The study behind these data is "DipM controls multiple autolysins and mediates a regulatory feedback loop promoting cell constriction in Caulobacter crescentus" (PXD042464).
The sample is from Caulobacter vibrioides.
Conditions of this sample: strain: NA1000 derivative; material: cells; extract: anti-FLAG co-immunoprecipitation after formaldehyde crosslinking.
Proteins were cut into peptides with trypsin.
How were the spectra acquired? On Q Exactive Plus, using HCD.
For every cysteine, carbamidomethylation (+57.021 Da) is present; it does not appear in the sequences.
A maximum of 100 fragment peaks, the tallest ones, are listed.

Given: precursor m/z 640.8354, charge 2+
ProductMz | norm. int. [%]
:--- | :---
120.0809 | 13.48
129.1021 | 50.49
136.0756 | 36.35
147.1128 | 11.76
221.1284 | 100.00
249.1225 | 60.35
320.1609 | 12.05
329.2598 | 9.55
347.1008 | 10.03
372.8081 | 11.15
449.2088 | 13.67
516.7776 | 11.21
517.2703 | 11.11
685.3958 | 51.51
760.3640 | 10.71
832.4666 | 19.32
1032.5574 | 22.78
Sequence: TFAEFPKNQAK (high)
Mods: none | Chemical formula: C59H89N15O17 | Monoisotopic mass: 1279.6561 Da | Precursor error: +0.1 ppm | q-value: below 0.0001 | Species: Caulobacter vibrioides | Measured neutral mass: 1279.656 Da
Annotated peaks: 147.11 = y1, 685.40 = y6, 832.47 = y7, 1032.56 = y9, 516.78 = y9++, 249.12 = b2, 320.16 = b3, 449.21 = b4, 129.10 = y1-H2O, 221.13 = a2, 120.08 = F immonium